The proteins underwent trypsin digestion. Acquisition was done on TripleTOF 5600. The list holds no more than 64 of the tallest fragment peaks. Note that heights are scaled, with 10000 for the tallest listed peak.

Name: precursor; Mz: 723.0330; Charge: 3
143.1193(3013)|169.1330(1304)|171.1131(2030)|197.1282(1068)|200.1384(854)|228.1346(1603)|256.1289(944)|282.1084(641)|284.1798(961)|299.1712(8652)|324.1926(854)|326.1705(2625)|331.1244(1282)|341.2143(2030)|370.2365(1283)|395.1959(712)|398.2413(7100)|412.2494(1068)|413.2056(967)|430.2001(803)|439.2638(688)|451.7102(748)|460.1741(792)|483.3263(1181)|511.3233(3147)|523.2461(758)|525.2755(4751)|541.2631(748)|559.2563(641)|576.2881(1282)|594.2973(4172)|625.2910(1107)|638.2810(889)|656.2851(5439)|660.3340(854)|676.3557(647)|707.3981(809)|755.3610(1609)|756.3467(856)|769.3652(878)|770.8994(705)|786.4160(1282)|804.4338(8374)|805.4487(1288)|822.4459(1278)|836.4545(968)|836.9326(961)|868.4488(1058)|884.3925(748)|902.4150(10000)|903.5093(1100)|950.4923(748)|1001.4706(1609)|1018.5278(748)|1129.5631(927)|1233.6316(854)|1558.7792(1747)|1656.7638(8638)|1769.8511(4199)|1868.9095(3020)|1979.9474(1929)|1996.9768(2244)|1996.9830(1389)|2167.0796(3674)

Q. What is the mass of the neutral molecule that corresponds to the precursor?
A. The calculation (m/z − 1.00728) × 3 returns 2166.077 Da.

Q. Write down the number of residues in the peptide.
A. The peptide has 20 residues.

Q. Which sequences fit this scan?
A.
#1 AVQVLPVESQDVPLS[+79.9663]PSGHK [secure, 98%]

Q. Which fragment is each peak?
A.
902.4150	y8
299.1712	b3
1656.7638	y15
804.4338	y8-H3PO4
398.2413	b4
656.2851	PVESQD internal
525.2755	y5
1769.8511	y16
594.2973	y6-H3PO4
2167.0796	prec
511.3233	b5
1868.9095	y17
143.1193	a2
326.1705	PVE internal
1996.9768	y18
171.1131	b2
1979.9474	y18-NH3
1558.7792	y15-H3PO4
228.1346	VQ internal
169.1330	PV-CO internal
331.1244	SQD internal
483.3263	a5
903.5093	y9-H3PO4
197.1282	PV internal
413.2056	PVES internal
200.1384	VQ-CO internal
1233.6316	y12-H3PO4
541.2631	PVESQ internal
451.7102	y8^2
1018.5278	y10-H3PO4

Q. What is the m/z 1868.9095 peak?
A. m/z 1868.9095 is due to y17, that is, the last 17 residues (VLPVESQDVPLSPSGHK), charge 1+.

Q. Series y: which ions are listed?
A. y5, y8, y15, y16, y17 and y18.

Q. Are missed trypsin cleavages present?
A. Count: 0.